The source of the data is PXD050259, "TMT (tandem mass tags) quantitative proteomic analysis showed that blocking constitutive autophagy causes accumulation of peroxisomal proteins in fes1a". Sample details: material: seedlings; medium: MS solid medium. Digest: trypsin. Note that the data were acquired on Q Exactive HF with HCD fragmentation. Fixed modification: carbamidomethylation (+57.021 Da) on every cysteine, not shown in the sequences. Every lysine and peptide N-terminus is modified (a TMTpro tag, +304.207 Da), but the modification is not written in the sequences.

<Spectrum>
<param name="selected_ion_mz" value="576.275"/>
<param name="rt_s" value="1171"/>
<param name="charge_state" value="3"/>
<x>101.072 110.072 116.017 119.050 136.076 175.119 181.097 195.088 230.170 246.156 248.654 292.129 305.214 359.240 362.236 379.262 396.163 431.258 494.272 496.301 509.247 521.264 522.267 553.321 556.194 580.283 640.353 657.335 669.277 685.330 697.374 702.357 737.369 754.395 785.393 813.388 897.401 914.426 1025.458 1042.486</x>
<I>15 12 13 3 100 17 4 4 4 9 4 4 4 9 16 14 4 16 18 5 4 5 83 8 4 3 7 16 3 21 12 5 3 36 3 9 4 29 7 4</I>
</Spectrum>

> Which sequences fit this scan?
GCYQCGGSGHLAR
Conf.: 99%
Runners-up: nothing close

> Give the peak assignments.
101.072 → immonium Q
110.072 → immonium H
136.076 → immonium Y
175.119 → y1
195.088 → internal GH
246.156 → y2
248.654 → y4²⁺
292.129 → internal YQ
305.214 → whole tag
359.240 → y3
362.236 → b1
494.272 → a2
496.301 → y4
522.267 → b2
553.321 → y5
640.353 → y6
657.335 → a3
685.330 → b3
697.374 → y7
737.369 → y8-NH3
754.395 → y8
785.393 → a4
813.388 → b4
897.401 → y9-NH3
914.426 → y9
1025.458 → y10-NH3
1042.486 → y10

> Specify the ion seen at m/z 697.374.
The peak at m/z 697.374 comes from y7, that is, the last 7 residues (GSGHLAR), charge 1+.

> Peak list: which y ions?
y1, y2, y3, y4, y5, y6, y7, y8, y9 and y10.

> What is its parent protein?
Cold shock protein 1 (CSP1, O65639), residues 254 to 266 (other genes whose proteins hold it: 4).

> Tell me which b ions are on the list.
b1, b2, b3 and b4.